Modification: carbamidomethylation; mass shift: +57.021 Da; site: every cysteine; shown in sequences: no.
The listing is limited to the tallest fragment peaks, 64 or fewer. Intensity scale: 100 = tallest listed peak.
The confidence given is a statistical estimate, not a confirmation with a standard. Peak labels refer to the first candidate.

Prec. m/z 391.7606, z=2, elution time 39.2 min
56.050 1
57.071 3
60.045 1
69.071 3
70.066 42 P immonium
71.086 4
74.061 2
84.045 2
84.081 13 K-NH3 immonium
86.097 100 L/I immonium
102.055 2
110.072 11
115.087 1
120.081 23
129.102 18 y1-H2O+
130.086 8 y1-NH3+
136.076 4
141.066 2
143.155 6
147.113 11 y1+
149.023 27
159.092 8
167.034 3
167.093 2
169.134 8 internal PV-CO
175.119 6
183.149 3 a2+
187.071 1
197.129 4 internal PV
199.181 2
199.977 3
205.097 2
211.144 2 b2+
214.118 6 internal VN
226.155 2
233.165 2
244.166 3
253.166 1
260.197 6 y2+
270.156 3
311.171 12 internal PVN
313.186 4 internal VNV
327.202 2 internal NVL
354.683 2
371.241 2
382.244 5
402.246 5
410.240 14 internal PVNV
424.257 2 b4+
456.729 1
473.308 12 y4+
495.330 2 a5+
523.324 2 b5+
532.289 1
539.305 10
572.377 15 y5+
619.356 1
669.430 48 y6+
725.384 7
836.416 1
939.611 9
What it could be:
#1 LPVNVLK | 0.99
Monoisotopic mass: 781.5062 Da | Precursor error: +0.6 ppm | Backbone bonds with an ion: 6 of 6 | From protein: Uncharacterized protein (FUT82_03760, A0A0B7GX28) | Position in protein: 230-236 | Residues whose order the peaks leave open: none

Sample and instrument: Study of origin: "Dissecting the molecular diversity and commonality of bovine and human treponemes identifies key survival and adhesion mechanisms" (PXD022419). Recorded for this sample: organism: Treponema phagedenis; material: cell pellet. The proteins were cleaved with trypsin. The mass spectrometer was Q Exactive.